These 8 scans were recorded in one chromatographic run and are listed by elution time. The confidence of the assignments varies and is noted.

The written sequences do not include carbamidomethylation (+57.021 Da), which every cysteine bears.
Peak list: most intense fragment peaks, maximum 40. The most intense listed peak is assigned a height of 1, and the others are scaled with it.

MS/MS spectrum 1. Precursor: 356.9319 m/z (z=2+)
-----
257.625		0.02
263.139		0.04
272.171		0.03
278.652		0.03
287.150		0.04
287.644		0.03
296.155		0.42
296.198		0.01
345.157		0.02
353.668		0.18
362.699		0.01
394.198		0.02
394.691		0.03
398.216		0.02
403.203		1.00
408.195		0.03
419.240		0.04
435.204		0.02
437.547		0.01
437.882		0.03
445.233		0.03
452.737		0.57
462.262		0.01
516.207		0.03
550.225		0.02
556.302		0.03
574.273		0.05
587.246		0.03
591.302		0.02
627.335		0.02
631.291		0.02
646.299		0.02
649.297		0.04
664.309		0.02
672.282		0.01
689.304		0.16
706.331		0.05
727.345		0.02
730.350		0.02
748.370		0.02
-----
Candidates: no confident match

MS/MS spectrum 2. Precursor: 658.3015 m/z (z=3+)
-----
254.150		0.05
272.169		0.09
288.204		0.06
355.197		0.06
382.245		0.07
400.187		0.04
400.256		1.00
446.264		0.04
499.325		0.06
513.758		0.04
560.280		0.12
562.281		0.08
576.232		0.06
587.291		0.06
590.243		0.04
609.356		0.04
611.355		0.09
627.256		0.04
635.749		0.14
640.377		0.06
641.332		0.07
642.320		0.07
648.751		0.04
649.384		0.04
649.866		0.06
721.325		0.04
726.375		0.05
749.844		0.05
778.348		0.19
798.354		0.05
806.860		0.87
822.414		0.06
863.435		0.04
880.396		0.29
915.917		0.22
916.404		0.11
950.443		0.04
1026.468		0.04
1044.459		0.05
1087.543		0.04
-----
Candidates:
* AAAFGGGTTFRGDECSAAAR (confidence 0.90)
Precursor mass error: -1.5 ppm
Bond coverage: 6 of 19
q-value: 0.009
Fragment annotation: 721.325 y13++ | 749.844 y14++ | 778.348 y15++ | 798.354 y16-NH3++ | 806.860 y16++ | 880.396 y17++ | 915.917 y18++

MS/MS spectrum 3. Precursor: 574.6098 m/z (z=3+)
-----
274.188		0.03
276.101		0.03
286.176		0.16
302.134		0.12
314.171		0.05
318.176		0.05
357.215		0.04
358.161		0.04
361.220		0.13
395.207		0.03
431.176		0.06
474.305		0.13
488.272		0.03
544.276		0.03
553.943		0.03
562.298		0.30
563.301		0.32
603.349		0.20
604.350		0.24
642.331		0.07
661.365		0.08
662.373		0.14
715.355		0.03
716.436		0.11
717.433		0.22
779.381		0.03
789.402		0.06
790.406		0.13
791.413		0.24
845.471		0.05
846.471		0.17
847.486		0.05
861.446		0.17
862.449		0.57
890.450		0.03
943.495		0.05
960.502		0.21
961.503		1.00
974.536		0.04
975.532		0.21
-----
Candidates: unknown

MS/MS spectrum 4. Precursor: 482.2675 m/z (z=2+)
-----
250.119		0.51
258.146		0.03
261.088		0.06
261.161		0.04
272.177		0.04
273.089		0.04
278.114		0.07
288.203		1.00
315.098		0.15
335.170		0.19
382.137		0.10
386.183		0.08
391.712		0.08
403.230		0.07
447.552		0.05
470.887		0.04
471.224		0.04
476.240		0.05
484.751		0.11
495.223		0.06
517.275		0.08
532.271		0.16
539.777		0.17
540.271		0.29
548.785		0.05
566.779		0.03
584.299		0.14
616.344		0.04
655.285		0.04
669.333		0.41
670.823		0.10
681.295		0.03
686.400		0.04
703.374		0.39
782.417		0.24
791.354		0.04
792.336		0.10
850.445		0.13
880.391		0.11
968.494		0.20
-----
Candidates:
* IFSVLNDR (confidence 0.85)
* none of these (confidence 0.15)
Precursor mass error: +2.0 ppm
Bond coverage: 4 of 7
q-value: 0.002
Fragment annotation: 261.161 b2+ | 386.183 y3-H2O+ | 517.275 y4+ | 616.344 y5+ | 703.374 y6+ | 850.445 y7+
Likely interfering peptide: NYAQWLHEDIR, 3+, precursor 482.24. Ions: 278.114 b2+ | 288.203 y2+ | 403.230 y3+ | 532.271 y4+ | 669.333 y5+ | 782.417 y6+ | 968.494 y7+

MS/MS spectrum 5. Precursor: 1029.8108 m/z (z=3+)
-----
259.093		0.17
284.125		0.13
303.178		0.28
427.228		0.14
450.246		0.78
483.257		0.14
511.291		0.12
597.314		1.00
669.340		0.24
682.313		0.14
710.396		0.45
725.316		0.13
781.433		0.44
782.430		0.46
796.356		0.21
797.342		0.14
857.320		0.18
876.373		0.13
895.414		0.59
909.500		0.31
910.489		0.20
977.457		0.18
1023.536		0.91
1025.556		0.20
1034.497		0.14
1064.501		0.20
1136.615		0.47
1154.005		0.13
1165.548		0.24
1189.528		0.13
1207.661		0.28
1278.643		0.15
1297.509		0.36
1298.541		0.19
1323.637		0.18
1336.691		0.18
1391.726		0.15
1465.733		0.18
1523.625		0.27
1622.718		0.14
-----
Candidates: not identified
Some peaks fit a peptide that may have been co-isolated: AAAPDPSDAVNGDDPEVEEAINQALFFQR, 3+, precursor 1029.48. Ions: 303.178 y2+ | 450.246 y3+ | 597.314 y4+ | 710.396 y5+ | 781.433 y6+ | 895.414 b10+ | 909.500 y7+ | 1023.536 y8+ | 1136.615 y9+ | 1207.661 y10+

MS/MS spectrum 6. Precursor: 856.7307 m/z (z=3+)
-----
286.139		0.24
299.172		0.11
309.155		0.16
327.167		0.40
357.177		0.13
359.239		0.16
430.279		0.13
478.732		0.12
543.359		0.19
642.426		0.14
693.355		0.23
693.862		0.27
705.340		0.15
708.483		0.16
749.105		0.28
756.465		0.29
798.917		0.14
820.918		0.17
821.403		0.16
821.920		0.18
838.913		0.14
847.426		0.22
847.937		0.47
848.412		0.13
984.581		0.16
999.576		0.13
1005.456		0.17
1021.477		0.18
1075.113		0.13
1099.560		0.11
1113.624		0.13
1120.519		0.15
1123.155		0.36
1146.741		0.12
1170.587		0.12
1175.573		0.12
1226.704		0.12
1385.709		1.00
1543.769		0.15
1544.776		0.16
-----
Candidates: no confident match

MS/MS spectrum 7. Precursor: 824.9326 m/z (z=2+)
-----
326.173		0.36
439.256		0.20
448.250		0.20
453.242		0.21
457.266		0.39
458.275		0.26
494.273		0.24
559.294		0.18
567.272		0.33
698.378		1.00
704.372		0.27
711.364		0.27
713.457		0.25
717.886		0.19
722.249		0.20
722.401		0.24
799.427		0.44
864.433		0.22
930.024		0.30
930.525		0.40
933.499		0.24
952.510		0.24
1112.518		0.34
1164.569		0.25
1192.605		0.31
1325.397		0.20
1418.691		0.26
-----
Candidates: none found

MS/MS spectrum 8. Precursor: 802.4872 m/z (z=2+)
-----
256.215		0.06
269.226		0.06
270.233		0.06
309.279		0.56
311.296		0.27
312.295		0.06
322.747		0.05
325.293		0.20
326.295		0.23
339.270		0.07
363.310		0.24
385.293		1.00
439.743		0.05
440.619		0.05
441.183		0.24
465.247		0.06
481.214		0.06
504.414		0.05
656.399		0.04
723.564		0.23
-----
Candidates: no reliable match

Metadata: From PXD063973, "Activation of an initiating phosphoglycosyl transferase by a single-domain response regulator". Species sampled: Myxococcus xanthus DK 1622. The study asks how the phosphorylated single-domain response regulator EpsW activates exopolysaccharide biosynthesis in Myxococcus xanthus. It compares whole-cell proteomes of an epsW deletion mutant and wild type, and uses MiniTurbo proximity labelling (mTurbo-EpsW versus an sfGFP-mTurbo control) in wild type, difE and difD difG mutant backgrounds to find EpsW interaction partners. Sample details: strain: DK1622 background; material: cells. The proteins underwent trypsin digestion. Fragmentation: HCD; instrument: Orbitrap Exploris 480.